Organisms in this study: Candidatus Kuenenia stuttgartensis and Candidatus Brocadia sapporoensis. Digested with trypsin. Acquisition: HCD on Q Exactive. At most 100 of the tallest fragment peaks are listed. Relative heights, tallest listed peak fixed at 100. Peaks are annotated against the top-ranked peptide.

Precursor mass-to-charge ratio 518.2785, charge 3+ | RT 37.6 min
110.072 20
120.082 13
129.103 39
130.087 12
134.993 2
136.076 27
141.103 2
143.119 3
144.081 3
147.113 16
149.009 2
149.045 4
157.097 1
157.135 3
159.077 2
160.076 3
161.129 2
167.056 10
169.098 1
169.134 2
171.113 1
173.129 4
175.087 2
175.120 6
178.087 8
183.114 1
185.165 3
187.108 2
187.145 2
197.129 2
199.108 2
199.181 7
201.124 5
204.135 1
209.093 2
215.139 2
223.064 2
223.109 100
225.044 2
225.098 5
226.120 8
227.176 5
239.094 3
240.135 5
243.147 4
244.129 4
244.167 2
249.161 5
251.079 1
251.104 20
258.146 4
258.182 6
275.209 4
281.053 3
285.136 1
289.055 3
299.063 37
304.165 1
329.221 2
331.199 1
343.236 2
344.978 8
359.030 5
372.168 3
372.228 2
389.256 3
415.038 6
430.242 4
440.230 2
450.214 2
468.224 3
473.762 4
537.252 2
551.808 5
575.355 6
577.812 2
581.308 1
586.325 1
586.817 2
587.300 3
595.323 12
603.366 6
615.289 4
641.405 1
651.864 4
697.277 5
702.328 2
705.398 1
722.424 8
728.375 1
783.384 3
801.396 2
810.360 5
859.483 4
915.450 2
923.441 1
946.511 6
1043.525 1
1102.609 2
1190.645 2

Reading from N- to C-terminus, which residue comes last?
K = lysine.

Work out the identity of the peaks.
- Imm-H, 110.072
- Imm-F, 120.082
- y1-H2O, 129.103
- y1-NH3, 130.087
- Imm-Y, 136.076
- y1, 147.113
- internal GV, 157.097
- internal VS-H2O, 169.098
- internal IS-CO, 173.129
- internal IS-H2O, 183.114
- internal VS, 187.108
- internal IS, 201.124
- a2, 223.109
- internal SH, 225.098
- internal SGV-H2O, 226.120
- internal ISG-H2O, 240.135
- internal NK, 243.147
- internal SGV, 244.129
- b2, 251.104
- internal ISG, 258.146
- y2-NH3, 258.182
- y2, 275.209
- internal HF, 285.136
- internal SHF, 372.168
- y3-NH3, 372.228
- y3, 389.256
- y7++, 430.242
- y8++, 473.762
- y10++, 551.808
- y5, 575.355
- y11-H2O++, 586.325
- y11++, 595.323
- y12++, 651.864
- y6-NH3, 705.398
- y6, 722.424
- y7, 859.483
- y8, 946.511
- y10, 1102.609

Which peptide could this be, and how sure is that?
SYISGVSHFSVNKK
Posterior probability: 99%

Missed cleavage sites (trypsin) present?
The number of missed sites is 1: after K13.

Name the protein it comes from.
Putative membrane protein (KsCSTR_37710, A0A2C9CJ30, Kuenenia stuttgartiensis), residues 161 to 174; it is shared, with other genes numbering 1.